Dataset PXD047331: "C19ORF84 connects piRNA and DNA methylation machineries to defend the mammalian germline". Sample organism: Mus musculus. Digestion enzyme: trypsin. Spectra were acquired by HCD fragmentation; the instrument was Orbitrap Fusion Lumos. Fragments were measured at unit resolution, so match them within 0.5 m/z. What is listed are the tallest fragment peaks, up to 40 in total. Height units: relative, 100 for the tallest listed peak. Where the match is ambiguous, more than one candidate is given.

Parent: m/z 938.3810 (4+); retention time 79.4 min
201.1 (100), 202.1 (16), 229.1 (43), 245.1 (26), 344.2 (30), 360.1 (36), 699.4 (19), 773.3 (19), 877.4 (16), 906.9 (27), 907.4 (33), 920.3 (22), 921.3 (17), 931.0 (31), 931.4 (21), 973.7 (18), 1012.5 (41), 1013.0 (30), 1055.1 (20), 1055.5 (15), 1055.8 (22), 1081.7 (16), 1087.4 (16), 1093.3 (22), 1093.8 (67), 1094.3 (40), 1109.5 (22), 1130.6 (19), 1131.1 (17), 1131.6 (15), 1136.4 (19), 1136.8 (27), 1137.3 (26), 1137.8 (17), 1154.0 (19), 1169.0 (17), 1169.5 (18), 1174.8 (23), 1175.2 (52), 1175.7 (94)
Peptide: DLDEDEDEDEDDVGEHEDDHPGM(ox)EVVLHEDKK
Conf.: 0.90
Mods: oxidation on M23
Molecular formula: C151H224N40O70S
Error: +0.8 ppm
Intensity explained: 39%
Bonds covered: 6 of 31
Organism: Mus musculus
Measured neutral mass: 3749.495 Da
Order taken from the database: D1-L2, D7-E8, D9-K32
Peaks accounted for:
201.1 100 a2
202.1 16 ?
229.1 43 b2
245.1 26 ?
344.2 30 b3
360.1 36 ?
699.4 19 y12^2 or b6-H2O
773.3 19 ?
877.4 16 ?
906.9 27 ?
907.4 33 ?
920.3 22 b16-H2O^2
921.3 17 ?
931.0 31 y24^3
931.4 21 ?
973.7 18 ?
1012.5 41 y26^3
1013.0 30 ?
1055.1 20 ?
1055.5 15 y27^3
1055.8 22 ?
1081.7 16 ?
1087.4 16 ?
1093.3 22 ?
1093.8 67 y28^3
1094.3 40 ?
1109.5 22 ?
1130.6 19 ?
1131.1 17 ?
1131.6 15 ?
1136.4 19 ?
1136.8 27 y29^3
1137.3 26 ?
1137.8 17 ?
1154.0 19 ?
1169.0 17 ?
1169.5 18 ?
1174.8 23 ?
1175.2 52 y30^3
1175.7 94 ?